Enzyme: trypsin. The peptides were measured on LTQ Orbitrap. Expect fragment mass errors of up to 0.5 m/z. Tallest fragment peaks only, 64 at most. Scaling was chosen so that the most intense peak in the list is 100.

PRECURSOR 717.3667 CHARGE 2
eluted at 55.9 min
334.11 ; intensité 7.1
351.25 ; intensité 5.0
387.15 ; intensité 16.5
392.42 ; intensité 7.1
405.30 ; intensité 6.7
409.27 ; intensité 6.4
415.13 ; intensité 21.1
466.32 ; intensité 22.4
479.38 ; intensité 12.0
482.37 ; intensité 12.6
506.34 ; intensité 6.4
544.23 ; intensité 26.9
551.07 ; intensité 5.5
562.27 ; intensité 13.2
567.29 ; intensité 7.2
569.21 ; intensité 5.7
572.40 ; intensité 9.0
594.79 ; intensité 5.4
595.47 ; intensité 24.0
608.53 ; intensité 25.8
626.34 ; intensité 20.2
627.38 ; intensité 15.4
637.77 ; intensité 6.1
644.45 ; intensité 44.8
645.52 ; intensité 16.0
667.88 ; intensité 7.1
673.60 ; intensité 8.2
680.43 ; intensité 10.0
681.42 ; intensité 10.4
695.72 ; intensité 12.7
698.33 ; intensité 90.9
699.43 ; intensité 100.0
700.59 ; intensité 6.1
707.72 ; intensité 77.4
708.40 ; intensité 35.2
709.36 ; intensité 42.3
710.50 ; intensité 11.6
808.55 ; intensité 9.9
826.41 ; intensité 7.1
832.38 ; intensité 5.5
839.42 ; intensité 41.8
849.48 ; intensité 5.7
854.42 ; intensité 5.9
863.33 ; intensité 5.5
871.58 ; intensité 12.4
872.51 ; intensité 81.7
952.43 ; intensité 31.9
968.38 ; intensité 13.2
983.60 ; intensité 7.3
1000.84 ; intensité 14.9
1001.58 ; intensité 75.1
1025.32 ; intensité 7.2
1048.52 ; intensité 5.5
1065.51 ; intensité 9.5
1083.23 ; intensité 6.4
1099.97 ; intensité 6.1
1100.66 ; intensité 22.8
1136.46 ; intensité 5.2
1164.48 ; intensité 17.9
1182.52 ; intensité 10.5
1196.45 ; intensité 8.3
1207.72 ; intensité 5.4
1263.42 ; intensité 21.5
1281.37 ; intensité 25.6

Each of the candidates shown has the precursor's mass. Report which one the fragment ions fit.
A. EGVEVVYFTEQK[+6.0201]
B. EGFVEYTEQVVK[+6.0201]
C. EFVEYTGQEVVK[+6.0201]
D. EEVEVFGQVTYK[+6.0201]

Candidate B, EGFVEYTEQVVK[+6.0201]. Ion types: b and y; matched: 2 for A, 14 for B, 7 for C and 3 for D.

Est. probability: 0.99
Marked peaks: 351.25: y3, 479.38: y4, 608.53: y5, 709.36: y6, 872.51: y7, 1001.58: y8, 1100.66: y9, 551.07: y9++, 334.11: b3, 562.27: b5, 826.41: b7, 1182.52: b10, 854.42: y7-H2O, 983.60: y8-H2O, 415.13: b4-H2O, 544.23: b5-H2O, 1065.51: b9-H2O, 1164.48: b10-H2O, 405.30: a4, 708.40: parent-H2O++, 710.50: y6 13C